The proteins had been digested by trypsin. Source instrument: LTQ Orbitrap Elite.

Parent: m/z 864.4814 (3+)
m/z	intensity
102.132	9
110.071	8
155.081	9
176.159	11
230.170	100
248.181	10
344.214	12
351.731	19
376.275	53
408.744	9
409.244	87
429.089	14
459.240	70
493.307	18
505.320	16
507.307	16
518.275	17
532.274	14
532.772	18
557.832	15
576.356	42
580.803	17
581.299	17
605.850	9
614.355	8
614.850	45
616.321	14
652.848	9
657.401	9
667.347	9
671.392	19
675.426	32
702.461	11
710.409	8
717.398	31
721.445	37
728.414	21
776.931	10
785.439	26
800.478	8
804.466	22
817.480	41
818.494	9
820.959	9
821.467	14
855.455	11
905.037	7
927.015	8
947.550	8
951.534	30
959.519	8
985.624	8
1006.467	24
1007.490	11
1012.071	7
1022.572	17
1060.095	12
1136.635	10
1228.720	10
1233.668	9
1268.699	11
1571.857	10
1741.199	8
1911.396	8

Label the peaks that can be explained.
{"376.28": "y1+", "505.32": "y2+", "576.36": "y3+", "675.43": "y4+", "804.47": "y5+", "951.53": "y6+", "1022.57": "y7+", "702.46": "b2+", "351.73": "b2++", "817.48": "b3+", "409.24": "b3++", "507.31": "b5++", "557.83": "b6++", "614.85": "b7++", "671.39": "b8++", "728.41": "b9++", "785.44": "b10++", "820.96": "b11++", "605.85": "b7-H2O++", "230.17": "cleaved tag", "821.47": "b11++ M+1"}

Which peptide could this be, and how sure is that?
{"(tmt)-K(tmt)DDPVTNLNNAFEVAEK(tmt)": 0.99}

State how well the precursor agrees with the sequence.
Expected m/z 864.4810; deviation +0.5 ppm.

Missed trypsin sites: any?
The sequence shows 1: after K1.